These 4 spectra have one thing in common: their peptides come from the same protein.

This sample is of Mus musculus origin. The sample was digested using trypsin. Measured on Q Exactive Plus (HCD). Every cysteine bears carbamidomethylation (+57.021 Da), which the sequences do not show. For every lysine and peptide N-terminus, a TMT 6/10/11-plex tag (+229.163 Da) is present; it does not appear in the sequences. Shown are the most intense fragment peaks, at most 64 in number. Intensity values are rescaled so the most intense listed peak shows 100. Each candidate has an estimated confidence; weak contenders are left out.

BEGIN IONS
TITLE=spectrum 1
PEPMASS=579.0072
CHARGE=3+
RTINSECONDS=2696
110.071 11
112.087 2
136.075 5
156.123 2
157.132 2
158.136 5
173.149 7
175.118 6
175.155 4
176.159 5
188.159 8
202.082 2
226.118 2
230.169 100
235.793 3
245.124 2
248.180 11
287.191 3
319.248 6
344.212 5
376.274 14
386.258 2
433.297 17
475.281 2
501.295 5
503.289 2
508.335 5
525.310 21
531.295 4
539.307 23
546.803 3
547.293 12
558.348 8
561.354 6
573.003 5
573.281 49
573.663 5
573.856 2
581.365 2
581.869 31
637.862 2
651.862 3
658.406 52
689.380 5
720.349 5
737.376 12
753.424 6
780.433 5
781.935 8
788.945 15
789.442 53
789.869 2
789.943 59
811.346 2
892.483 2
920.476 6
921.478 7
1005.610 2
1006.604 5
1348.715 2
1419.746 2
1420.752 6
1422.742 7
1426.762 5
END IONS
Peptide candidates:
#1 GGGGDFKPQGK, probability 99%
Explained peaks:
ion	m/z
cleaved tag	230.169
b1	287.191
b2	344.212
y1	376.274
y2	433.297
y5^2	508.335
b7^2	539.307
y3	561.354
precursor-H2O^3	573.003
b5	573.281
y6^2	581.869
b9^2	651.862
y4	658.406
b6	720.349

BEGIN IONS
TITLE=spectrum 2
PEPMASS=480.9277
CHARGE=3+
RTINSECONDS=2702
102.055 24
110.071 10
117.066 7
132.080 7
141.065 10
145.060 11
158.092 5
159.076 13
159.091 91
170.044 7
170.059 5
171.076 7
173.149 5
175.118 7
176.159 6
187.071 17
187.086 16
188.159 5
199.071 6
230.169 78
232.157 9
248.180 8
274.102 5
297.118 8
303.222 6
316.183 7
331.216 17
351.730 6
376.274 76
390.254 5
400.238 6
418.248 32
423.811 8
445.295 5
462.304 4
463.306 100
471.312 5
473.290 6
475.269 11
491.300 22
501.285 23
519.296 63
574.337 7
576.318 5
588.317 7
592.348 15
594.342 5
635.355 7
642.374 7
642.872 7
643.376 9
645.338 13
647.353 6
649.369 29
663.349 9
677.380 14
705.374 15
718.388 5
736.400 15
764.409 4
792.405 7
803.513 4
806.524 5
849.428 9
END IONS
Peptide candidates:
#1 TSTWSGESK, probability 99%
Explained peaks:
ion	m/z
Imm-E	102.055
int(SG-CO)	117.066
int(SG)	145.060
int(GE-CO)	159.076
Imm-W	159.091
int(GE)	187.071
cleaved tag	230.169
y2^2	232.157
int(SGE)	274.102
a1	303.222
y4-H2O^2	316.183
b1	331.216
y1	376.274
a2	390.254
b2-H2O	400.238
b2	418.248
y2-H2O	445.295
y2	463.306
a3	491.300
b3-H2O	501.285
b3	519.296
y3-H2O	574.337
y3	592.348
y4	649.369
a4	677.380
b4	705.374
y5-H2O	718.388
y5	736.400
a5	764.409
b5	792.405
b6	849.428

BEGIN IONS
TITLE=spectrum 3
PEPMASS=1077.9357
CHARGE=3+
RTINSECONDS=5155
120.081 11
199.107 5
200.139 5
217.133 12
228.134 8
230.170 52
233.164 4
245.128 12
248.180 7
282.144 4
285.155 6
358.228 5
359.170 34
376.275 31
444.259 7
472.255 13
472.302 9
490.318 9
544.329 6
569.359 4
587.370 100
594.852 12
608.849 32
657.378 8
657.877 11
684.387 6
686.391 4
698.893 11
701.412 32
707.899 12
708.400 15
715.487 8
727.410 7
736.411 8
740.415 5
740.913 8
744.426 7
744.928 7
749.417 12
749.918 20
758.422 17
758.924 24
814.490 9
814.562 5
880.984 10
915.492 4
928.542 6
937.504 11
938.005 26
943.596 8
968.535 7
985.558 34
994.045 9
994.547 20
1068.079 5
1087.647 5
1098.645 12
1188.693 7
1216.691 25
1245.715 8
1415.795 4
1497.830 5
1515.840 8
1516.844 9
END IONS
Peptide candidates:
#1 QKVEGSEPTTPFNLFIGNLNPNK, probability 99%
Explained peaks:
ion	m/z
Imm-F	120.081
int(PT)	199.107
int(NL-CO)	200.139
int(PF-CO)	217.133
int(NL)	228.134
cleaved tag	230.170
int(PF)	245.128
int(IGN)	285.155
b1	358.228
int(PFN)	359.170
y1	376.275
int(PFNL)	472.255
b4^2	472.302
y2	490.318
b6^2	544.329
y3-H2O	569.359
y3	587.370
b7^2	608.849
b8^2	657.378
b8^2 M+1	657.877
y4-NH3	684.387
b9-H2O^2	698.893
y4	701.412
b9^2	707.899
b9^2 M+1	708.400
b2	715.487
b10-H2O^2	749.417
b10-H2O^2 M+1	749.918
b10^2	758.422
b10^2 M+1	758.924
y5	814.490
y6	928.542
b13^2	937.504
b4	943.596
y7-NH3	968.535
y7	985.558
b14^2	994.045
b14^2 M+1	994.547
b6	1087.647
y8	1098.645
a7	1188.693
b7	1216.691
y9	1245.715
b10-H2O	1497.830
b10	1515.840
b10 M+1	1516.844

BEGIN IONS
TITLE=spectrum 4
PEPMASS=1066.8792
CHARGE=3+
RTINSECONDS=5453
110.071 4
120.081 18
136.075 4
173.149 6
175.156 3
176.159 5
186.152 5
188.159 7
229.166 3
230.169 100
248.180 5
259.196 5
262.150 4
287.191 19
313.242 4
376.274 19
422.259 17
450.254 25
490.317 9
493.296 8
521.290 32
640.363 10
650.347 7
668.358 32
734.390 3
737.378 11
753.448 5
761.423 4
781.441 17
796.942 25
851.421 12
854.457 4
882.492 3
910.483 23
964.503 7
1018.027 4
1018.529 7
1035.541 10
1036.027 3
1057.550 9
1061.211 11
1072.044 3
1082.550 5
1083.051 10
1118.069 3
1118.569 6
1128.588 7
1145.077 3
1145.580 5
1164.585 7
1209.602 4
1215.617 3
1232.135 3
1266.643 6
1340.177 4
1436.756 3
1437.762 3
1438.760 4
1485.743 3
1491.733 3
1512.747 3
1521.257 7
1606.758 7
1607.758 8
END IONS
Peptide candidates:
#1 GYAFIEFASFEDAKEALNSCNK, probability 99%
Explained peaks:
ion	m/z
Imm-F	120.081
Imm-Y	136.075
cleaved tag	230.169
a1	259.196
b1	287.191
y1	376.274
a2	422.259
b2	450.254
y2	490.317
a3	493.296
b3	521.290
a4	640.363
y3	650.347
b4	668.358
y4	737.378
a5	753.448
y9^2	761.423
b5	781.441
y10^2	796.942
y5	851.421
y11^2	854.457
a6	882.492
b6	910.483
y6	964.503
b14^2	1018.027
b14^2 M+1	1018.529
y7	1035.541
y14^2	1036.027
b7	1057.550
precursor-NH3^3	1061.211
b15^2	1082.550
b15^2 M+1	1083.051
b16^2	1118.069
b16^2 M+1	1118.569
b8	1128.588
y16^2	1145.077
y16^2 M+1	1145.580
y8	1164.585
y17^2	1209.602
b9	1215.617
b19-NH3^2	1266.643
b11	1491.733
b12	1606.758
b12 M+1	1607.758

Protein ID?
Nucleolin (Ncl, P09405).

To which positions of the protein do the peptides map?
QKVEGSEPTTPFNLFIGNLNPNK (298-320), TSTWSGESK (479-487), GYAFIEFASFEDAKEALNSCNK (525-546), GGGGDFKPQGK (692-702).

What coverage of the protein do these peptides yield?
That is 65 of 707 residues, so 9%.